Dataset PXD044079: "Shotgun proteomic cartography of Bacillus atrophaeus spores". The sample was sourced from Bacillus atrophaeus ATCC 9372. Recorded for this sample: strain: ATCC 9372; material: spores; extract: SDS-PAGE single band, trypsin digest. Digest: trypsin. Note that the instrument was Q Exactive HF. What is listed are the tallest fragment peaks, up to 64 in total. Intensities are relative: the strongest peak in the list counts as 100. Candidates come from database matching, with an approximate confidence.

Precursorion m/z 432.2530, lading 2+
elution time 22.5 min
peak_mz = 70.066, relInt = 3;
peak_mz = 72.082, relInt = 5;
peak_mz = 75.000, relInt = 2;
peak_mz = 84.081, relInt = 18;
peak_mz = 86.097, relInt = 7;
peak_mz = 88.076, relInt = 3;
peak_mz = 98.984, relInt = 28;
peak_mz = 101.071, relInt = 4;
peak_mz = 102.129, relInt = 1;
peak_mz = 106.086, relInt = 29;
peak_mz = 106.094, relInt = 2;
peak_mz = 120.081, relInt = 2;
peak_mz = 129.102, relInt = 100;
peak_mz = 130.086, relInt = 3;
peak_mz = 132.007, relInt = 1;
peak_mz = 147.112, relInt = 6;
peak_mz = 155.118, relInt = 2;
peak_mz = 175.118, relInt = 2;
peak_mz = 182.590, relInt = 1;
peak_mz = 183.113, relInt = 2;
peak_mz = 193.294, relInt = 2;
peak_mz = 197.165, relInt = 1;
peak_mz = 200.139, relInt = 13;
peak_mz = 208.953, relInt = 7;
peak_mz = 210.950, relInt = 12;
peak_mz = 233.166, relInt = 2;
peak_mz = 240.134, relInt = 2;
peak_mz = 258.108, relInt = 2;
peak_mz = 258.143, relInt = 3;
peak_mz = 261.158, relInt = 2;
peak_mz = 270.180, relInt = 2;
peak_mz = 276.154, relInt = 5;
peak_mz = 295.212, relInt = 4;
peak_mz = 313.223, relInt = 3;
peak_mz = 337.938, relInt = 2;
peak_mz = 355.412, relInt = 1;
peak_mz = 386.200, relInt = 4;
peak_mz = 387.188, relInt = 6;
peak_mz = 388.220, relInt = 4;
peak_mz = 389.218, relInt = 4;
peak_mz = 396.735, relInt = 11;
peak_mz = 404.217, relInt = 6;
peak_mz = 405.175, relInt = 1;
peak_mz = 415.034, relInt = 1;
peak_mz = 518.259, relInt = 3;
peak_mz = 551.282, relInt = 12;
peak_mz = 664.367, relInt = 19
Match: AKLFQEK (high)
Modifications: none
Precursor mass error: +0.2 ppm
Explained intensity: 67%
Bonds covered: 6 of 6
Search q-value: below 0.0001
Protein match: Catalase (BATR1942_17275, A0ABM5M2Q5)
Position in protein: 110-116
Taxon: Bacillus atrophaeus
Neutral mass: 862.491 Da
Residues the ladder does not order: none
Peak identities:
peak_mz = 70.066, relInt = 3, ion = ?;
peak_mz = 72.082, relInt = 5, ion = ?;
peak_mz = 75.000, relInt = 2, ion = ?;
peak_mz = 84.081, relInt = 18, ion = K-NH3 immonium;
peak_mz = 86.097, relInt = 7, ion = L/I immonium;
peak_mz = 88.076, relInt = 3, ion = ?;
peak_mz = 98.984, relInt = 28, ion = ?;
peak_mz = 101.071, relInt = 4, ion = Q immonium;
peak_mz = 102.129, relInt = 1, ion = ?;
peak_mz = 106.086, relInt = 29, ion = ?;
peak_mz = 106.094, relInt = 2, ion = ?;
peak_mz = 120.081, relInt = 2, ion = F immonium;
peak_mz = 129.102, relInt = 100, ion = y1-H2O+;
peak_mz = 130.086, relInt = 3, ion = y1-NH3+;
peak_mz = 132.007, relInt = 1, ion = ?;
peak_mz = 147.112, relInt = 6, ion = y1+;
peak_mz = 155.118, relInt = 2, ion = ?;
peak_mz = 175.118, relInt = 2, ion = ?;
peak_mz = 182.590, relInt = 1, ion = ?;
peak_mz = 183.113, relInt = 2, ion = b2-NH3+;
peak_mz = 193.294, relInt = 2, ion = ?;
peak_mz = 197.165, relInt = 1, ion = ?;
peak_mz = 200.139, relInt = 13, ion = b2+;
peak_mz = 208.953, relInt = 7, ion = ?;
peak_mz = 210.950, relInt = 12, ion = ?;
peak_mz = 233.166, relInt = 2, ion = ?;
peak_mz = 240.134, relInt = 2, ion = ?;
peak_mz = 258.108, relInt = 2, ion = ?;
peak_mz = 258.143, relInt = 3, ion = y2-H2O+;
peak_mz = 261.158, relInt = 2, ion = ?;
peak_mz = 270.180, relInt = 2, ion = ?;
peak_mz = 276.154, relInt = 5, ion = y2+;
peak_mz = 295.212, relInt = 4, ion = b3-H2O+;
peak_mz = 313.223, relInt = 3, ion = b3+;
peak_mz = 337.938, relInt = 2, ion = ?;
peak_mz = 355.412, relInt = 1, ion = ?;
peak_mz = 386.200, relInt = 4, ion = y3-H2O+;
peak_mz = 387.188, relInt = 6, ion = y3-NH3+;
peak_mz = 388.220, relInt = 4, ion = y6-NH3++;
peak_mz = 389.218, relInt = 4, ion = internal-LFQ;
peak_mz = 396.735, relInt = 11, ion = y6++;
peak_mz = 404.217, relInt = 6, ion = y3+;
peak_mz = 405.175, relInt = 1, ion = internal-FQE;
peak_mz = 415.034, relInt = 1, ion = ?;
peak_mz = 518.259, relInt = 3, ion = internal-LFQE;
peak_mz = 551.282, relInt = 12, ion = y4+;
peak_mz = 664.367, relInt = 19, ion = y5+